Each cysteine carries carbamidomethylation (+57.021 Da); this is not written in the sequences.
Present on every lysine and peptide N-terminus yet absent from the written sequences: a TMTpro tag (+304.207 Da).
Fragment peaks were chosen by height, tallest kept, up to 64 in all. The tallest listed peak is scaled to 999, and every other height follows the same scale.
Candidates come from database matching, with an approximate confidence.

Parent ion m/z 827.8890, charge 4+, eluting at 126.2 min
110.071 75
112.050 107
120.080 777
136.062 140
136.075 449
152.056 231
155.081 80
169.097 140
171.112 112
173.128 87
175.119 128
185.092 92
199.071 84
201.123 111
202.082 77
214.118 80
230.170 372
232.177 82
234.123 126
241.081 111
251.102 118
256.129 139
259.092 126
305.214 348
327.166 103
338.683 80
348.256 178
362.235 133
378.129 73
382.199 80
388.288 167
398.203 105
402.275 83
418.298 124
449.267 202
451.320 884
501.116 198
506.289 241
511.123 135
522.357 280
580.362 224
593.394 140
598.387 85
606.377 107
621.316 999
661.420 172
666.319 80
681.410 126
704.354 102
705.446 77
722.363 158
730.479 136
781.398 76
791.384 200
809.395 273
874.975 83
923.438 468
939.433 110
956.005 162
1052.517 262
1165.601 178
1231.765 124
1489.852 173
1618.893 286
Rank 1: GSGDTSNFDDYEEEEIRVS(+79.97)ITEK [98%]
Modifications: phosphorylation on S19
Formula: C125[13C]14H217N30[15N]4O56P
Calculated mass: 3307.5266 Da
Precursor error: +0.1 ppm
Explained intensity: 56%
Bonds covered: 10 of 22
Species: Mus musculus
Residues the ladder does not order: F8-I20
Annotation: 451.320 y1+ | 580.362 y2+ | 681.410 y3+ | 362.235 b1+ | 449.267 b2+ | 506.289 b3+ | 621.316 b4+ | 722.363 b5+ | 809.395 b6+ | 923.438 b7+ | 1231.765 y8-H3PO4+ | 1489.852 y10-H3PO4+ | 1618.893 y11-H3PO4+ | 956.005 y13-H3PO4++ | 704.354 b5-H2O+ | 791.384 b6-H2O+ | 781.398 a6+ | 202.082 int SN | 241.081 int EE-H2O | 259.092 int EE | 378.129 int FDD | 120.080 immonium F | 136.075 immonium Y | 305.214 tag ion

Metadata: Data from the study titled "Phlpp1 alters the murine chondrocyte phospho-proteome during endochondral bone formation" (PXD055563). The sample was prepared from Mus musculus. Sample conditions: material: chondrocytes; extract: phosphopeptide enriched (Fe-NTA); fraction: 06. Protease used: trypsin. Acquired on Orbitrap Fusion Lumos.